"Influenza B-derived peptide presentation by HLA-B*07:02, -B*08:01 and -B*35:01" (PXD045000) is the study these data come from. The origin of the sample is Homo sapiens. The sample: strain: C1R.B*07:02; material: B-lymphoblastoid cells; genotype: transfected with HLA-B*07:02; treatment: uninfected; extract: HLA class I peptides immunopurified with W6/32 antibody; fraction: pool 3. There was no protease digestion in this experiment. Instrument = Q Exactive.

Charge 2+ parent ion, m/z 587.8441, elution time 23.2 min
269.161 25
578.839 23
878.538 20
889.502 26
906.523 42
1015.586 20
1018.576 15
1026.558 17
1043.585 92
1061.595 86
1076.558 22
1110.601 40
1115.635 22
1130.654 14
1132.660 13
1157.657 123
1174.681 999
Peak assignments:
269.161: y2
578.839: p-H2O^2
878.538: a9
889.502: b9-NH3
906.523: b9
1015.586: a10
1018.576: y10
1026.558: b10-NH3
1043.585: b10
1174.681: p
Candidate: RPRTAGPAVHL
Probability correct: 0.90
Modified residues: none
Calculated mass: 1173.6731 Da
Precursor mass error: +0.5 ppm
Bond coverage: 3 of 10
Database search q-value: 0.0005
Protein match: Mediator of RNA polymerase II transcription subunit 16 (MED16, Q9Y2X0)
Location: 421-431
Species: Homo sapiens
Residues whose order the peaks leave open: P2-V9